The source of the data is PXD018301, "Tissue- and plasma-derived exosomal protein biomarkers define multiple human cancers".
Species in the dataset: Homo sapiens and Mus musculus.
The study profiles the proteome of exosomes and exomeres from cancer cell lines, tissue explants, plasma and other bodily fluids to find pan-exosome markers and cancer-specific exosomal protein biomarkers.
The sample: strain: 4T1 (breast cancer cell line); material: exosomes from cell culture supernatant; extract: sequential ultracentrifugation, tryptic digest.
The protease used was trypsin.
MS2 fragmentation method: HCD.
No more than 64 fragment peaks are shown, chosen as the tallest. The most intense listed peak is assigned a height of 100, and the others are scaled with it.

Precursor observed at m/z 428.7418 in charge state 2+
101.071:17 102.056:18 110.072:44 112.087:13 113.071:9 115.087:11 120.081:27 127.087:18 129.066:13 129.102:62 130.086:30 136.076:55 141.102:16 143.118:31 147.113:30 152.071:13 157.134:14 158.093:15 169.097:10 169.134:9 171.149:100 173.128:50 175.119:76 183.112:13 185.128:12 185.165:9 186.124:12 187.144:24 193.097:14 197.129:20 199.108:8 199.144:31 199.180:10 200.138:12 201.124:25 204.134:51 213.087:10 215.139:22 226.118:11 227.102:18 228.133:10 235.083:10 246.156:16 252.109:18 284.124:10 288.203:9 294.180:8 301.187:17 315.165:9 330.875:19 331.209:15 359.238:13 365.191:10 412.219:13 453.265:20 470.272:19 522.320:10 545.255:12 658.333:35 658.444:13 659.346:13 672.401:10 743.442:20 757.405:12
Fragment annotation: 147.113 (y1); 204.134 (y2); 545.255 (y5); 658.333 (y6); 757.405 (y7); 199.144 (b2); 129.102 (y1-H2O); 130.086 (y1-NH3); 186.124 (y2-H2O); 315.165 (y3-H2O); 412.219 (y4-H2O); 171.149 (a2); 284.124 (int PEG); 102.056 (imm E)
Proposed peptide: VVLDPEGK, 0.99
Mods: none
Formula: C38H65N9O13
Backbone bonds with an ion: 5 of 7
From protein: DBH-like monooxygenase protein 1 (Moxd1, Q9CXI3)
Protein positions: 29-36
Taxon: Mus musculus
Measured neutral mass: 855.469 Da